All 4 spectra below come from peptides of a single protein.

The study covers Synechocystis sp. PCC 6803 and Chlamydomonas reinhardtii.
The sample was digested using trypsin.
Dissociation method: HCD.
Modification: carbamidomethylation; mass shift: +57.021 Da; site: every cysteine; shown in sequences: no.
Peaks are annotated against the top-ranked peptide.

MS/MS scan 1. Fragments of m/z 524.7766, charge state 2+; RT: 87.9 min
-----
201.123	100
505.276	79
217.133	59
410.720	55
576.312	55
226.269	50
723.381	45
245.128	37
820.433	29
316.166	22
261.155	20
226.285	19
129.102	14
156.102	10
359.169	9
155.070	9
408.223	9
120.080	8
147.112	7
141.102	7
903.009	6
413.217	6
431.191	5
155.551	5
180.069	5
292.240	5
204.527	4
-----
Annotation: y1 = 147.112; y2 = 261.155; y3 = 408.223; y4 = 505.276; y5 = 576.312; y6 = 723.381; y7 = 820.433; y7^2 = 410.720; y1-H2O = 129.102; a2 = 201.123; internal PF-CO = 217.133; internal PF = 245.128; internal PFA = 316.166; internal PFN = 359.169; internal PFAP = 413.217; imm F = 120.080
Peptide matches:
1. DIPFAPFNK, probability 99%

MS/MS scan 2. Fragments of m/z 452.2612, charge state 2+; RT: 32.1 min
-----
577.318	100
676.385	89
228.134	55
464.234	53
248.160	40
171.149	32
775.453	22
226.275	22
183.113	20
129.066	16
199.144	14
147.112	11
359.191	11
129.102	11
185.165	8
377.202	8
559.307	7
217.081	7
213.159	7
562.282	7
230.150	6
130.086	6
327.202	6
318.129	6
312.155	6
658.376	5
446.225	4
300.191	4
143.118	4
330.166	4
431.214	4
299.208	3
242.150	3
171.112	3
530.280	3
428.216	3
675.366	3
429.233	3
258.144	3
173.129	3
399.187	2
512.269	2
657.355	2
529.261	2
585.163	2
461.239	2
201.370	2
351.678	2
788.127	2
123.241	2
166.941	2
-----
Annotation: y1 = 147.112; y2 = 248.160; y3 = 377.202; y4 = 464.234; y5 = 577.318; y6 = 676.385; y7 = 775.453; b2 = 129.066; b3 = 228.134; b4 = 327.202; y1-H2O = 129.102; y1-NH3 = 130.086; y2-H2O = 230.150; y3-H2O = 359.191; y4-H2O = 446.225; y5-H2O = 559.307; y6-H2O = 658.376; a4 = 299.208; internal AV-CO = 143.118; internal AV = 171.112; internal VV-CO = 171.149; internal VL-CO = 185.165; internal VV = 199.144; internal VL = 213.159; internal SE = 217.081; internal VLS = 300.191; internal LSE-H2O = 312.155; internal SET = 318.129; internal LSE = 330.166; internal VLSE = 429.233; internal LSET = 431.214
Peptide matches:
1. GAVVLSETK, probability 99%

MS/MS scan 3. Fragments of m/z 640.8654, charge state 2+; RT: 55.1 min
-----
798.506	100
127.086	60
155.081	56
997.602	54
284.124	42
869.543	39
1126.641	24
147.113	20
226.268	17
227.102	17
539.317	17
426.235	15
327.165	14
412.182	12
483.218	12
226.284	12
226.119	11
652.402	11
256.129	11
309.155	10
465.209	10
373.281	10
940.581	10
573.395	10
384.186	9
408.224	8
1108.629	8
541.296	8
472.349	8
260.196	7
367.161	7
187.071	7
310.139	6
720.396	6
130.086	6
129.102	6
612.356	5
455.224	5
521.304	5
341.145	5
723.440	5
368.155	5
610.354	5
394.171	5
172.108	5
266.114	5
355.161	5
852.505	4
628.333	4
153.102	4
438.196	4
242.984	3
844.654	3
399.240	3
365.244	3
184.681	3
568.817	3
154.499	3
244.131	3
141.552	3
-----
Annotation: y1 = 147.113; y2 = 260.196; y3 = 373.281; y4 = 472.349; y5 = 573.395; y7 = 798.506; y8 = 869.543; y9 = 940.581; y10 = 997.602; y11 = 1126.641; y12^2 = 612.356; b2 = 155.081; b3 = 284.124; b4 = 341.145; b5 = 412.182; b6 = 483.218; y1-H2O = 129.102; y1-NH3 = 130.086; y11-H2O = 1108.629; b3-H2O = 266.114; b5-H2O = 394.171; b6-H2O = 465.209; a2 = 127.086; a3 = 256.129; a5 = 384.186; a6 = 455.224; internal EG = 187.071; internal PQ = 226.119; internal PE = 227.102; internal PQT-H2O = 309.155; internal PQT = 327.165; internal PEGA = 355.161; internal PQTV = 426.235; internal PQTVL = 539.317; internal PQTVLI = 652.402
Peptide matches:
1. GPEGAAPQTVLIK, probability 99%

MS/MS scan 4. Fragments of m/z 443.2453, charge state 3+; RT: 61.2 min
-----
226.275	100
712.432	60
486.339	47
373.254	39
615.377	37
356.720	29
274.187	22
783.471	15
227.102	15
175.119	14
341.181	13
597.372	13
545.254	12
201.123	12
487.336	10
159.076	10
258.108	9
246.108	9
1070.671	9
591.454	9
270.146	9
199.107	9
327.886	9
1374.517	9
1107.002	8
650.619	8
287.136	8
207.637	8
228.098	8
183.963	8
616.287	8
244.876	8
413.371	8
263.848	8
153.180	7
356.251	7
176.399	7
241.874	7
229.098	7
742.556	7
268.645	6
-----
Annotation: y1 = 175.119; y2 = 274.187; y3 = 373.254; y4 = 486.339; y5 = 615.377; y6 = 712.432; y6^2 = 356.720; y7 = 783.471; b2 = 201.123; b6 = 545.254; b7 = 616.287; y5-H2O = 597.372; b3-H2O = 270.146; b4-H2O = 341.181; internal SA = 159.076; internal PE-CO = 199.107; internal PE = 227.102; internal SSA-H2O = 228.098; internal SSA = 246.108; internal AAD = 258.108
Peptide matches:
1. LSSAADAPEIVVR, probability 99%

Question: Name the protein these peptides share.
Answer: Eukaryotic translation initiation factor 3 subunit 7 (CHLRE_05g242300v5, A0A2K3DSI2, Chlamydomonas reinhardtii).

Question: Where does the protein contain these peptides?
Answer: DIPFAPFNK (28-36), LSSAADAPEIVVR (354-366), GPEGAAPQTVLIK (375-387), GAVVLSETK (408-416).

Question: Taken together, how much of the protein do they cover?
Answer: 44 of 567 residues covered (8%).